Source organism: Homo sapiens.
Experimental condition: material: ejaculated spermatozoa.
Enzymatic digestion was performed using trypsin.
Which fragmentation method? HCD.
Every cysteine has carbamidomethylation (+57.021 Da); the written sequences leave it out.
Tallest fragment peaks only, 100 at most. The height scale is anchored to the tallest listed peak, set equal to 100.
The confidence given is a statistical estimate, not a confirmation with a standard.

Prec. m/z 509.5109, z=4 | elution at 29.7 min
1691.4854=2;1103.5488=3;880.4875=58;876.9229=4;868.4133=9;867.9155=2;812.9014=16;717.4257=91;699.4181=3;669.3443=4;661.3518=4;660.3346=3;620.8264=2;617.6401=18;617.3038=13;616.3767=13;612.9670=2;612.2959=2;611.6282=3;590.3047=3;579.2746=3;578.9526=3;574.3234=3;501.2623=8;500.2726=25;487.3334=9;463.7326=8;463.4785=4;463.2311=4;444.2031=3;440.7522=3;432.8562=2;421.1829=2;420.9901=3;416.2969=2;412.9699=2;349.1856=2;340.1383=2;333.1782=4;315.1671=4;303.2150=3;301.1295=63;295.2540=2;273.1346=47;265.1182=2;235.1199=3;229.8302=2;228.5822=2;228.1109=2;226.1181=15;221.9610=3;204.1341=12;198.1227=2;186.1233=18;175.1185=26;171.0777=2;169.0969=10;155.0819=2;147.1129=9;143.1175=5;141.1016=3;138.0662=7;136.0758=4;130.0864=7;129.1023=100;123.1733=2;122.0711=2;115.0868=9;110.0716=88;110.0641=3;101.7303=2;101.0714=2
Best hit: GKPQSEAPHGKQESLQEGK [99%]
Mods: none
Elemental formula: C85H139N27O31
Calculated mass: 2034.0130 Da
Backbone bonds with an ion: 11 of 18
Protein: Sperm flagellar protein 2 (SPEF2, Q9C093)
Residues: 942-960
Protein's organism: Homo sapiens
Precursor neutral mass: 2034.014 Da
Peak assignments:
147.1129: y1
204.1341: y2
333.1782: y3
574.3234: y5
661.3518: y6
1103.5488: y10
620.8264: y11++
669.3443: y12++
812.9014: y15++
876.9229: y16++
617.3038: y17+++
463.2311: y17++++
186.1233: b2
129.1023: y1-H2O
130.0864: y1-NH3
315.1671: y3-H2O
444.2031: y4-NH3
612.2959: y11-NH3++
660.3346: y12-H2O++
867.9155: y16-H2O++
868.4133: y16-NH3++
169.0969: b2-NH3
101.0714: Q immonium
110.0716: H immonium
463.4785: y17++++ iso1
463.7326: y17++++ iso2
617.6401: y17+++ iso1